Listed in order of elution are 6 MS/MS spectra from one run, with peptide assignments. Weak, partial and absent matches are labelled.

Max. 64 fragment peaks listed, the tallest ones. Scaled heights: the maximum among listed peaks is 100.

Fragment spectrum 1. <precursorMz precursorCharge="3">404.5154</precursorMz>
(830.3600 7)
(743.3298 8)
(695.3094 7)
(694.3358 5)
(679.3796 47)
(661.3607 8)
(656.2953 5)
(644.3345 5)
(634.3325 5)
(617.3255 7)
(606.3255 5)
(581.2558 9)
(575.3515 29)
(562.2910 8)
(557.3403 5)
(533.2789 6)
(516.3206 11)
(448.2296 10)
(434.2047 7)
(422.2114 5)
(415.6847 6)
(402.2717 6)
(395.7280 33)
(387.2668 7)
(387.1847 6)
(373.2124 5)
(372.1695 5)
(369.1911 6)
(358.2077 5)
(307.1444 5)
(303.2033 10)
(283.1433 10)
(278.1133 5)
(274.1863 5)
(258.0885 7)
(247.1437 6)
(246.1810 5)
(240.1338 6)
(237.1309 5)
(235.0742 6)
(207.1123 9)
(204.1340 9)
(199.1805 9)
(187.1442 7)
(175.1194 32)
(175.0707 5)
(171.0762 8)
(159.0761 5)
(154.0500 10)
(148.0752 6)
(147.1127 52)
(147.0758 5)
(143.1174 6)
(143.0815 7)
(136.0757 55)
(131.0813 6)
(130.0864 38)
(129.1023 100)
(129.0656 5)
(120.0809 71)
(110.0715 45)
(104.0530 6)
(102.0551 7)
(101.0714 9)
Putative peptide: FYASSGEH[+57.0215]EK (very weak); FYASSGE[+57.0215]HEK (very weak); FYASSGEHE[+57.0215]K (very weak)
The fragments leave the site open.
Explained peaks (top candidate):
(830.3600 7) (y7+)
(743.3298 8) (y6+)
(695.3094 7) (?)
(694.3358 5) (?)
(679.3796 47) (?)
(661.3607 8) (?)
(656.2953 5) (y5+)
(644.3345 5) (?)
(634.3325 5) (?)
(617.3255 7) (?)
(606.3255 5) (?)
(581.2558 9) (?)
(575.3515 29) (?)
(562.2910 8) (?)
(557.3403 5) (?)
(533.2789 6) (?)
(516.3206 11) (?)
(448.2296 10) (?)
(434.2047 7) (?)
(422.2114 5) (?)
(415.6847 6) (y7++)
(402.2717 6) (?)
(395.7280 33) (?)
(387.2668 7) (?)
(387.1847 6) (?)
(373.2124 5) (?)
(372.1695 5) (y6++)
(369.1911 6) (?)
(358.2077 5) (?)
(307.1444 5) (?)
(303.2033 10) (?)
(283.1433 10) (a2+)
(278.1133 5) (?)
(274.1863 5) (?)
(258.0885 7) (?)
(247.1437 6) (?)
(246.1810 5) (?)
(240.1338 6) (?)
(237.1309 5) (?)
(235.0742 6) (?)
(207.1123 9) (?)
(204.1340 9) (?)
(199.1805 9) (?)
(187.1442 7) (?)
(175.1194 32) (?)
(175.0707 5) (?)
(171.0762 8) (?)
(159.0761 5) (?)
(154.0500 10) (?)
(148.0752 6) (?)
(147.1127 52) (y1+)
(147.0758 5) (?)
(143.1174 6) (?)
(143.0815 7) (?)
(136.0757 55) (immonium Y)
(131.0813 6) (?)
(130.0864 38) (y1-NH3+)
(129.1023 100) (y1-H2O+)
(129.0656 5) (?)
(120.0809 71) (immonium F)
(110.0715 45) (immonium H)
(104.0530 6) (?)
(102.0551 7) (immonium E)
(101.0714 9) (?)

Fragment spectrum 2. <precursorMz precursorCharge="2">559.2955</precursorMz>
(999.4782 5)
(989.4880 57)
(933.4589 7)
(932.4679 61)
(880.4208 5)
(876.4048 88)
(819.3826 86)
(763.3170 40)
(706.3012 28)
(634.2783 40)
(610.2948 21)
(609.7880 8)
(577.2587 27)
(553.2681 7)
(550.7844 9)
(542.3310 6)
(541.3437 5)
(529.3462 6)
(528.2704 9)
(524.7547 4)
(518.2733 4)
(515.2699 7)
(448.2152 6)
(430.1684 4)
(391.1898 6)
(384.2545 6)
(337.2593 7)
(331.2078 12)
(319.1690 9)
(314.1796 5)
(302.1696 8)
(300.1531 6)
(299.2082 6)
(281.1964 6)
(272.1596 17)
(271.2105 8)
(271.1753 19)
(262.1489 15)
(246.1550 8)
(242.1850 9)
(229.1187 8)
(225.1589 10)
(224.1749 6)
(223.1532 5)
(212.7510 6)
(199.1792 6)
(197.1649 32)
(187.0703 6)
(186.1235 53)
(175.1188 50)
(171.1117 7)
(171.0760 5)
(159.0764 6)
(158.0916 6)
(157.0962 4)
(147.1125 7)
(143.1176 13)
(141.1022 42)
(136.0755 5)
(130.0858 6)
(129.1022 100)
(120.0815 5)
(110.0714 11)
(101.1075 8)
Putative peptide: KLLEGEE[+57.0215]SR (weak); KLLEGE[+57.0215]ESR (very weak)
The fragments leave the site open.
Explained peaks (top candidate):
(999.4782 5) (?)
(989.4880 57) (y8+)
(933.4589 7) (?)
(932.4679 61) (?)
(880.4208 5) (?)
(876.4048 88) (y7+)
(819.3826 86) (?)
(763.3170 40) (y6+)
(706.3012 28) (?)
(634.2783 40) (y5+)
(610.2948 21) (?)
(609.7880 8) (?)
(577.2587 27) (y4+)
(553.2681 7) (?)
(550.7844 9) (precursor-NH3++)
(542.3310 6) (?)
(541.3437 5) (b5+)
(529.3462 6) (?)
(528.2704 9) (?)
(524.7547 4) (?)
(518.2733 4) (?)
(515.2699 7) (?)
(448.2152 6) (y3+)
(430.1684 4) (?)
(391.1898 6) (?)
(384.2545 6) (?)
(337.2593 7) (b3-H2O+)
(331.2078 12) (?)
(319.1690 9) (?)
(314.1796 5) (?)
(302.1696 8) (?)
(300.1531 6) (internal LEG)
(299.2082 6) (?)
(281.1964 6) (?)
(272.1596 17) (?)
(271.2105 8) (?)
(271.1753 19) (b5++)
(262.1489 15) (y2+)
(246.1550 8) (?)
(242.1850 9) (b2+)
(229.1187 8) (?)
(225.1589 10) (b2-NH3+)
(224.1749 6) (b2-H2O+)
(223.1532 5) (?)
(212.7510 6) (?)
(199.1792 6) (?)
(197.1649 32) (?)
(187.0703 6) (?)
(186.1235 53) (?)
(175.1188 50) (y1+)
(171.1117 7) (?)
(171.0760 5) (?)
(159.0764 6) (?)
(158.0916 6) (y1-NH3+)
(157.0962 4) (?)
(147.1125 7) (?)
(143.1176 13) (?)
(141.1022 42) (?)
(136.0755 5) (?)
(130.0858 6) (?)
(129.1022 100) (?)
(120.0815 5) (?)
(110.0714 11) (?)
(101.1075 8) (a1+)

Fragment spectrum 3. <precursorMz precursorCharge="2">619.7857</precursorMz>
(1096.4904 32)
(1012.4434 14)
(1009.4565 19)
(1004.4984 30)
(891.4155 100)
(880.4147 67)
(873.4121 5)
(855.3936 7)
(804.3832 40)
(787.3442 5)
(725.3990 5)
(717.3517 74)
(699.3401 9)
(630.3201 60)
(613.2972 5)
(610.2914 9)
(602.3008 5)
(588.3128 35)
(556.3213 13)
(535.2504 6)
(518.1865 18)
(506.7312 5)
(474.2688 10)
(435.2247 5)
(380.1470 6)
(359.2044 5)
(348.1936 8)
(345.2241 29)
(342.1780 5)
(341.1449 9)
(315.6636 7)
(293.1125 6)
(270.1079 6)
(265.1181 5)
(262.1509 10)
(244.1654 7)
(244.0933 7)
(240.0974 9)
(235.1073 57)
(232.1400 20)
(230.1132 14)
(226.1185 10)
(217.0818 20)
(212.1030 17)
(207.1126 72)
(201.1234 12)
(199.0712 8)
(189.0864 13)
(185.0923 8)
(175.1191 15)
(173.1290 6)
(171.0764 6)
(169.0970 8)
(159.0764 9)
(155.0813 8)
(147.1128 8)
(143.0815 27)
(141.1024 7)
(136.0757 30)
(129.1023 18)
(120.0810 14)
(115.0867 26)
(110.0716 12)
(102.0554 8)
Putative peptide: AASEYENE[+57.0215]IR (very weak)
Explained peaks:
(1096.4904 32) (y8+)
(1012.4434 14) (?)
(1009.4565 19) (y7+)
(1004.4984 30) (?)
(891.4155 100) (?)
(880.4147 67) (y6+)
(873.4121 5) (?)
(855.3936 7) (?)
(804.3832 40) (?)
(787.3442 5) (?)
(725.3990 5) (?)
(717.3517 74) (y5+)
(699.3401 9) (y5-H2O+)
(630.3201 60) (?)
(613.2972 5) (?)
(610.2914 9) (?)
(602.3008 5) (?)
(588.3128 35) (y4+)
(556.3213 13) (?)
(535.2504 6) (?)
(518.1865 18) (?)
(506.7312 5) (?)
(474.2688 10) (y3+)
(435.2247 5) (?)
(380.1470 6) (internal SEY)
(359.2044 5) (?)
(348.1936 8) (?)
(345.2241 29) (?)
(342.1780 5) (?)
(341.1449 9) (b4-H2O+)
(315.6636 7) (?)
(293.1125 6) (?)
(270.1079 6) (?)
(265.1181 5) (?)
(262.1509 10) (?)
(244.1654 7) (?)
(244.0933 7) (?)
(240.0974 9) (?)
(235.1073 57) (?)
(232.1400 20) (?)
(230.1132 14) (b3+)
(226.1185 10) (?)
(217.0818 20) (?)
(212.1030 17) (b3-H2O+)
(207.1126 72) (?)
(201.1234 12) (?)
(199.0712 8) (?)
(189.0864 13) (?)
(185.0923 8) (?)
(175.1191 15) (y1+)
(173.1290 6) (?)
(171.0764 6) (?)
(169.0970 8) (?)
(159.0764 9) (?)
(155.0813 8) (?)
(147.1128 8) (?)
(143.0815 27) (b2+)
(141.1024 7) (?)
(136.0757 30) (immonium Y)
(129.1023 18) (?)
(120.0810 14) (?)
(115.0867 26) (a2+)
(110.0716 12) (?)
(102.0554 8) (immonium E)

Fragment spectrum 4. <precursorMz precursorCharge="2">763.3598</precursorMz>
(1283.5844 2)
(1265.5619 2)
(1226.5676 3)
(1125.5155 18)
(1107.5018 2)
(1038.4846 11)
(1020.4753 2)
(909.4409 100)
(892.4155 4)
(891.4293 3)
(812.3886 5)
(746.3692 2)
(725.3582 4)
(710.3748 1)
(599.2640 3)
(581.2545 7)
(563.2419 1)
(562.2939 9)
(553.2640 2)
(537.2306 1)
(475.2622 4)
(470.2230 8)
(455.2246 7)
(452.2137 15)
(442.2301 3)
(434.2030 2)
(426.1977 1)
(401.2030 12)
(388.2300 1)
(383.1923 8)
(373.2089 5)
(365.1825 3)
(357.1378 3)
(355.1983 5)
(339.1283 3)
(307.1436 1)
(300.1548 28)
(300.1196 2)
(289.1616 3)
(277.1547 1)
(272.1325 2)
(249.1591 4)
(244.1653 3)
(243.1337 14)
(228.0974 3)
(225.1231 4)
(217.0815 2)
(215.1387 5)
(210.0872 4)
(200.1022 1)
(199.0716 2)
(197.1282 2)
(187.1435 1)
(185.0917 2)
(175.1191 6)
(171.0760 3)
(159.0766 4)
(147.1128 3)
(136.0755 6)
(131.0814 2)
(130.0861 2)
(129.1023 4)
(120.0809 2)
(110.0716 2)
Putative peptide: [+27.9949]-TLGTSEPSYSSVNR (moderate); T[+27.9949]LGTSEPSYSSVNR (very weak)
The fragments leave the site open.
Explained peaks (top candidate):
(1283.5844 2) (y12+)
(1265.5619 2) (?)
(1226.5676 3) (y11+)
(1125.5155 18) (y10+)
(1107.5018 2) (y10-H2O+)
(1038.4846 11) (y9+)
(1020.4753 2) (y9-H2O+)
(909.4409 100) (y8+)
(892.4155 4) (y8-NH3+)
(891.4293 3) (y8-H2O+)
(812.3886 5) (y7+)
(746.3692 2) (?)
(725.3582 4) (y6+)
(710.3748 1) (?)
(599.2640 3) (b6-H2O+)
(581.2545 7) (?)
(563.2419 1) (?)
(562.2939 9) (y5+)
(553.2640 2) (?)
(537.2306 1) (?)
(475.2622 4) (y4+)
(470.2230 8) (b5-H2O+)
(455.2246 7) (y8++)
(452.2137 15) (?)
(442.2301 3) (?)
(434.2030 2) (?)
(426.1977 1) (?)
(401.2030 12) (b4+)
(388.2300 1) (y3+)
(383.1923 8) (b4-H2O+)
(373.2089 5) (a4+)
(365.1825 3) (?)
(357.1378 3) (?)
(355.1983 5) (?)
(339.1283 3) (?)
(307.1436 1) (?)
(300.1548 28) (b3+)
(300.1196 2) (?)
(289.1616 3) (y2+)
(277.1547 1) (?)
(272.1325 2) (y2-NH3+)
(249.1591 4) (?)
(244.1653 3) (?)
(243.1337 14) (b2+)
(228.0974 3) (?)
(225.1231 4) (b2-H2O+)
(217.0815 2) (internal SE)
(215.1387 5) (a2+)
(210.0872 4) (?)
(200.1022 1) (?)
(199.0716 2) (internal SE-H2O)
(197.1282 2) (?)
(187.1435 1) (?)
(185.0917 2) (internal PS)
(175.1191 6) (y1+)
(171.0760 3) (?)
(159.0766 4) (internal GT)
(147.1128 3) (?)
(136.0755 6) (immonium Y)
(131.0814 2) (internal GT-CO)
(130.0861 2) (?)
(129.1023 4) (?)
(120.0809 2) (?)
(110.0716 2) (?)

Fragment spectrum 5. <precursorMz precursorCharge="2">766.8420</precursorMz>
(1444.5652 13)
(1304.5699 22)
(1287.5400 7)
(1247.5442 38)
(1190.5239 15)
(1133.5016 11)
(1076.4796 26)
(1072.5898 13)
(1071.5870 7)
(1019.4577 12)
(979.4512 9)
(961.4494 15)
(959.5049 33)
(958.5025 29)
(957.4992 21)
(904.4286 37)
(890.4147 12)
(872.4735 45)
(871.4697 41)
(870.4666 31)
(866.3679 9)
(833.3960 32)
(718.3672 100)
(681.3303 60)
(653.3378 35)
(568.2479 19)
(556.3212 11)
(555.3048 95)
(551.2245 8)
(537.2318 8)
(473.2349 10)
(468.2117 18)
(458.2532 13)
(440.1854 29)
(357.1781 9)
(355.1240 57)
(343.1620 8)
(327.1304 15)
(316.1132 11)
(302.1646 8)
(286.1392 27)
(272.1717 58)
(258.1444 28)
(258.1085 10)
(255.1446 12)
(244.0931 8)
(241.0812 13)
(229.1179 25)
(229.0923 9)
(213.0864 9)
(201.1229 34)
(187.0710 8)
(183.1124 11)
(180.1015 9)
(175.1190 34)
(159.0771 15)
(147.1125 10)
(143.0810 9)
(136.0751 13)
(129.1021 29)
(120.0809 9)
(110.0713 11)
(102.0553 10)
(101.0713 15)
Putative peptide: VENND[+57.0215]ADYPWPR (weak); VENNDAD[+57.0215]YPWPR (very weak)
The fragments leave the site open.
Explained peaks (top candidate):
(1444.5652 13) (?)
(1304.5699 22) (y10+)
(1287.5400 7) (y10-NH3+)
(1247.5442 38) (?)
(1190.5239 15) (y9+)
(1133.5016 11) (?)
(1076.4796 26) (y8+)
(1072.5898 13) (?)
(1071.5870 7) (?)
(1019.4577 12) (?)
(979.4512 9) (?)
(961.4494 15) (?)
(959.5049 33) (?)
(958.5025 29) (?)
(957.4992 21) (?)
(904.4286 37) (y7+)
(890.4147 12) (?)
(872.4735 45) (?)
(871.4697 41) (?)
(870.4666 31) (?)
(866.3679 9) (?)
(833.3960 32) (y6+)
(718.3672 100) (y5+)
(681.3303 60) (?)
(653.3378 35) (?)
(568.2479 19) (?)
(556.3212 11) (?)
(555.3048 95) (y4+)
(551.2245 8) (?)
(537.2318 8) (?)
(473.2349 10) (?)
(468.2117 18) (?)
(458.2532 13) (y3+)
(440.1854 29) (?)
(357.1781 9) (?)
(355.1240 57) (?)
(343.1620 8) (b3+)
(327.1304 15) (?)
(316.1132 11) (?)
(302.1646 8) (?)
(286.1392 27) (?)
(272.1717 58) (y2+)
(258.1444 28) (?)
(258.1085 10) (?)
(255.1446 12) (y2-NH3+)
(244.0931 8) (?)
(241.0812 13) (?)
(229.1179 25) (b2+)
(229.0923 9) (?)
(213.0864 9) (?)
(201.1229 34) (a2+)
(187.0710 8) (?)
(183.1124 11) (?)
(180.1015 9) (?)
(175.1190 34) (y1+)
(159.0771 15) (?)
(147.1125 10) (?)
(143.0810 9) (?)
(136.0751 13) (immonium Y)
(129.1021 29) (?)
(120.0809 9) (?)
(110.0713 11) (?)
(102.0553 10) (immonium E)
(101.0713 15) (?)

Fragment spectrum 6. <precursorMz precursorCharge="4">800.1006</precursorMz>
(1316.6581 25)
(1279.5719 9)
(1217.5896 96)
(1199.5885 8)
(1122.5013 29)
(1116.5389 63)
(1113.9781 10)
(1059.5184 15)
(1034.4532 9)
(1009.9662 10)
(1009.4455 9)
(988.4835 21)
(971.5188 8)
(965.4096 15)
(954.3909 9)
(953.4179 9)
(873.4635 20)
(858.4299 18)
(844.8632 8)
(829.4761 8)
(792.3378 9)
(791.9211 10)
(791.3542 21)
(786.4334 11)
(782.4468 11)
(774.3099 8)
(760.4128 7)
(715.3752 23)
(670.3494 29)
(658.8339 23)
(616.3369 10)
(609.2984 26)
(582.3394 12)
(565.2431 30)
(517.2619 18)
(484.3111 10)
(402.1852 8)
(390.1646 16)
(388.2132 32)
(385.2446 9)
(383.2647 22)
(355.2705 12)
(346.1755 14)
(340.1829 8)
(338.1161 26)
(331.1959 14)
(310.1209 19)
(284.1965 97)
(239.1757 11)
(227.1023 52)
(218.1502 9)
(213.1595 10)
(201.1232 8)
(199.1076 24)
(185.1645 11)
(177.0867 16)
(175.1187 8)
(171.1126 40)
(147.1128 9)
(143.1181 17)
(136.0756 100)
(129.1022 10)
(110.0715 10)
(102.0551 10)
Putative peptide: YC[+71.0371]LNPEYPELSEPTHNHHPHNYYNSA (weak)
Explained peaks:
(1316.6581 25) (?)
(1279.5719 9) (?)
(1217.5896 96) (?)
(1199.5885 8) (?)
(1122.5013 29) (y19++)
(1116.5389 63) (?)
(1113.9781 10) (y19-NH3++)
(1059.5184 15) (?)
(1034.4532 9) (?)
(1009.9662 10) (?)
(1009.4455 9) (y17++)
(988.4835 21) (?)
(971.5188 8) (?)
(965.4096 15) (y8+)
(954.3909 9) (?)
(953.4179 9) (?)
(873.4635 20) (?)
(858.4299 18) (?)
(844.8632 8) (y14++)
(829.4761 8) (?)
(792.3378 9) (?)
(791.9211 10) (?)
(791.3542 21) (?)
(786.4334 11) (?)
(782.4468 11) (?)
(774.3099 8) (b6-NH3+)
(760.4128 7) (?)
(715.3752 23) (?)
(670.3494 29) (?)
(658.8339 23) (?)
(616.3369 10) (?)
(609.2984 26) (?)
(582.3394 12) (?)
(565.2431 30) (b4+)
(517.2619 18) (?)
(484.3111 10) (?)
(402.1852 8) (?)
(390.1646 16) (internal PEY)
(388.2132 32) (?)
(385.2446 9) (?)
(383.2647 22) (?)
(355.2705 12) (?)
(346.1755 14) (?)
(340.1829 8) (?)
(338.1161 26) (b2+)
(331.1959 14) (?)
(310.1209 19) (a2+)
(284.1965 97) (?)
(239.1757 11) (?)
(227.1023 52) (?)
(218.1502 9) (?)
(213.1595 10) (?)
(201.1232 8) (?)
(199.1076 24) (?)
(185.1645 11) (?)
(177.0867 16) (y2+)
(175.1187 8) (?)
(171.1126 40) (?)
(147.1128 9) (?)
(143.1181 17) (?)
(136.0756 100) (immonium Y)
(129.1022 10) (?)
(110.0715 10) (immonium H)
(102.0551 10) (immonium E)

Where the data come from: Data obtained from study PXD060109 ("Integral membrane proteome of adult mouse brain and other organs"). Source organism: Mus musculus. Protein cleavage by trypsin.